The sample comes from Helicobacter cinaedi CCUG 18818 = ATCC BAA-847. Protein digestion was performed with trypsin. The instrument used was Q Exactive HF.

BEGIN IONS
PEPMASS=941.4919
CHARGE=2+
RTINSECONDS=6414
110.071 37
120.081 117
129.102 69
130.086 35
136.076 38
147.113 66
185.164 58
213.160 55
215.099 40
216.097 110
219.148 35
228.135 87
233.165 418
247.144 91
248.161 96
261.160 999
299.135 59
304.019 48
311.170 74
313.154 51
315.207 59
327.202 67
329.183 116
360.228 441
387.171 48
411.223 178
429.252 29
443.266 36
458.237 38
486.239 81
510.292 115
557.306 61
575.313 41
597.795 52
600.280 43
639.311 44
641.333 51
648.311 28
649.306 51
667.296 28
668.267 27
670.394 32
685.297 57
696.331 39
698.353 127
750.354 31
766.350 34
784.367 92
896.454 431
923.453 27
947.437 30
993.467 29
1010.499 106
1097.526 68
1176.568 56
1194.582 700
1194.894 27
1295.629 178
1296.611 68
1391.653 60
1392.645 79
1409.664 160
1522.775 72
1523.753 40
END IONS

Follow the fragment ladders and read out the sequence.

The precursor is at m/z 941.4919, its charge is 2+, and its neutral mass is 1880.969 Da.

y series, read from the C-terminus, beginning at water plus a proton (19.018):
y1 147.113: +128.095 = K
y2 248.161: +101.048 = T
y3 411.223: +163.062 = Y
y4 510.292: +99.069 = V
y5 641.333: +131.041 = M
y6 698.353: +57.020 = G
y8 896.454: +198.101 = a gap consistent with P + T
y9 1010.499: +114.045 = N
y10 1097.526: +87.027 = S
y11 1194.582: +97.056 = P
y12 1295.629: +101.047 = T
y13 1409.664: +114.035 = N
Difference between MH+ and the last y ion: 472.31 = an open gap

Series: b; read from: N-terminus; start: a proton (1.007):
b2 261.160: +260.153 = a gap consistent with F + L/I
b3 360.228: +99.068 = V

Given the precursor mass, the b ion at 360.228 and the y ion at 1409.664 break bonds that are 113.09 apart: L/I

Partial sequence: [260.153 Da]VLNTPSN[198.101 Da]GMVYTK. L is written for L/I.

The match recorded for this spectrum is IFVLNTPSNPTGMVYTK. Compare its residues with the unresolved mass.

260.153 Da is IF, whose residues add up to 260.152.
198.101 Da is PT, whose residues add up to 198.100.
Its calculated mass is 1880.971 Da, and the precursor gives 1880.969.

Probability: 99%
Annotated peaks:
mz,ion
147.113,y1
248.161,y2
411.223,y3
510.292,y4
641.333,y5
698.353,y6
896.454,y8
1010.499,y9
1097.526,y10
1194.582,y11
597.795,y11++
1295.629,y12
1409.664,y13
261.160,b2
360.228,b3
129.102,y1-H2O
130.086,y1-NH3
993.467,y9-NH3
1176.568,y11-H2O
639.311,y12-H2O++
1391.653,y13-H2O
1392.645,y13-NH3
696.331,y13-H2O++
670.394,b6-H2O
233.165,a2
185.164,int. VL-CO
213.160,int. VL
216.097,int. NT
219.148,int. FV-CO
228.135,int. LN
247.144,int. FV
299.135,int. PSN
311.170,int. LNT-H2O
327.202,int. VLN
329.183,int. LNT
387.171,int. PTGM
486.239,int. PTGMV
120.081,immonium F
136.076,immonium Y